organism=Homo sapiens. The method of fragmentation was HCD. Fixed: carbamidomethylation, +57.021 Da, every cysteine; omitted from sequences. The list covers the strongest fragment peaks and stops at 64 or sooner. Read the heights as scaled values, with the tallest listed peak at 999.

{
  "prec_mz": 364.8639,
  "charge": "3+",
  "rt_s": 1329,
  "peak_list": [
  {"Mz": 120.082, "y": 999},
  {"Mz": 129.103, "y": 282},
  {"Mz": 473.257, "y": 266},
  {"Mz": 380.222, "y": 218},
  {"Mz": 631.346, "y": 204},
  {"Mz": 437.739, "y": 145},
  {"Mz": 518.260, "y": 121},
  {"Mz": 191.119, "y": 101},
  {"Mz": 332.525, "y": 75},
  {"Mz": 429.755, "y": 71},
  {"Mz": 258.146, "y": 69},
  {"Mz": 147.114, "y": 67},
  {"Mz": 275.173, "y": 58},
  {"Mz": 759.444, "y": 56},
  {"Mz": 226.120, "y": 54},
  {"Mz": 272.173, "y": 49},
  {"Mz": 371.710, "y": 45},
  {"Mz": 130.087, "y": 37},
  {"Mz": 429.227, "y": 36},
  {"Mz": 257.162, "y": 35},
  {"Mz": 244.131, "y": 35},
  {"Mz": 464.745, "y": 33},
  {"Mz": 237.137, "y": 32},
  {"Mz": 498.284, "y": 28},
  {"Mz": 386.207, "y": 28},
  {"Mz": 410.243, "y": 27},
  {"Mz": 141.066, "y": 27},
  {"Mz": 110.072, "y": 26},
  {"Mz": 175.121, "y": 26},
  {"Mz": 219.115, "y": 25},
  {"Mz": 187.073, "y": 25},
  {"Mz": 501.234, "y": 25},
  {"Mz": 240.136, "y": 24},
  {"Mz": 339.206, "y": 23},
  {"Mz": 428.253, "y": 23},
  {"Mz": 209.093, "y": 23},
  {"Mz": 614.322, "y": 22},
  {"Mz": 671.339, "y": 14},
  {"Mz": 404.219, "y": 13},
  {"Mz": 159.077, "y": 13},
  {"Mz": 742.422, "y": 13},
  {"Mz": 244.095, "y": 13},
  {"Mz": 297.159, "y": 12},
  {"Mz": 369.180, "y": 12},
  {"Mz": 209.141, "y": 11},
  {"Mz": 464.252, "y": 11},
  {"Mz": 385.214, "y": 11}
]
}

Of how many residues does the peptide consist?
Residue count: 9.

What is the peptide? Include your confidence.
#1 FADKLNEQK - 99%

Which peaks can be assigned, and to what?
120.082: imm F; 129.103: y(1)-H2O+; 473.257: y(8)++; 380.222: y(6)++; 631.346: y(5)+; 437.739: y(7)++; 518.260: y(4)+; 191.119: a(2)+; 258.146: y(2)-NH3+; 147.114: y(1)+; 275.173: y(2)+; 759.444: y(6)+; 371.710: y(6)-NH3++; 130.087: y(1)-NH3+; 429.227: y(7)-NH3++; 257.162: y(2)-H2O+; 244.131: DK internal; 464.745: y(8)-NH3++; 386.207: y(3)-H2O+; 219.115: b(2)+; 187.073: AD internal; 501.234: y(4)-NH3+; 428.253: ADKL internal; 614.322: y(5)-NH3+; 404.219: y(3)+; 159.077: AD-CO internal; 742.422: y(6)-NH3+; 244.095: NE internal; 464.252: y(8)-H2O++

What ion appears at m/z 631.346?
At m/z 631.346: y(5)+, corresponding to the last 5 residues (LNEQK), charge 1+.